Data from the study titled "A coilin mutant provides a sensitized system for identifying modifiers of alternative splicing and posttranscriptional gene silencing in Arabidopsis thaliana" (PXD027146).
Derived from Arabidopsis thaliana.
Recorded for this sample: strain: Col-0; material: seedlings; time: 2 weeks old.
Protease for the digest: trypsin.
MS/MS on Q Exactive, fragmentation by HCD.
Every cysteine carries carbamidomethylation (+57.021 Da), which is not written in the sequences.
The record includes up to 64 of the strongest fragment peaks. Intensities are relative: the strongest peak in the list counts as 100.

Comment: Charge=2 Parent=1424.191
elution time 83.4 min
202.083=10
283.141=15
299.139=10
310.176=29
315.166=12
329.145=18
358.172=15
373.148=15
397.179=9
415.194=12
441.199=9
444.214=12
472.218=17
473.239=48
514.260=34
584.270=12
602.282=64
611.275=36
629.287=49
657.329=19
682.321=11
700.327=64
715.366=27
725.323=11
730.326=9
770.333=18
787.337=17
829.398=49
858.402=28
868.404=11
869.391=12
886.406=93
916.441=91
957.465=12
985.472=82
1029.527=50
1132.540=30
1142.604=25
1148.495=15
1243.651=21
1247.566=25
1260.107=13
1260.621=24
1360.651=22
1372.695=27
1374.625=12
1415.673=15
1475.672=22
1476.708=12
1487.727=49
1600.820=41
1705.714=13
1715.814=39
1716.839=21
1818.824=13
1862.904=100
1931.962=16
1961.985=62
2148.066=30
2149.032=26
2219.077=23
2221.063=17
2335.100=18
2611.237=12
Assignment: VGGDGKDAWVFDIDETLLSNIEYYK
Assignment confidence: confident, 99%
Alternative assignments: none
Modifications: none
Cleavages seen: 19 of 24
Neutral mass: 2846.367 Da
Residues the ladder does not order: V1-D4, G5-K6, Y24-K25
Peak identities: 1862.904 (y15); 886.406 (b9); 916.441 (y7); 985.472 (b10); 602.282 (y4); 700.327 (b8); 1961.985 (y16); 1029.527 (y8); 629.287 (b7); 829.398 (y6); 1487.727 (y12); 473.239 (y3); 1600.820 (y13); 1715.814 (y14); 611.275 (b7-H2O); 514.260 (b6); 2148.066 (y17); 1132.540 (b11); 310.176 (y2); 715.366 (y5); 1372.695 (y11); 1247.566 (b12); 1142.604 (y9); 2219.077 (y18); 1360.651 (b13); 1475.672 (b14); 1243.651 (y10); 329.145 (b4); 472.218 (int DAWV); 1931.962 (b18); 373.148 (int DAW); 1415.673 (prec-NH3++); 358.172 (int GDGK); 1260.107 (y21++); 584.270 (y4-H2O); 957.465 (b18-H2O++); 315.166 (int KDA); 868.404 (b9-H2O); 682.321 (b8-H2O); 202.083 (int SN)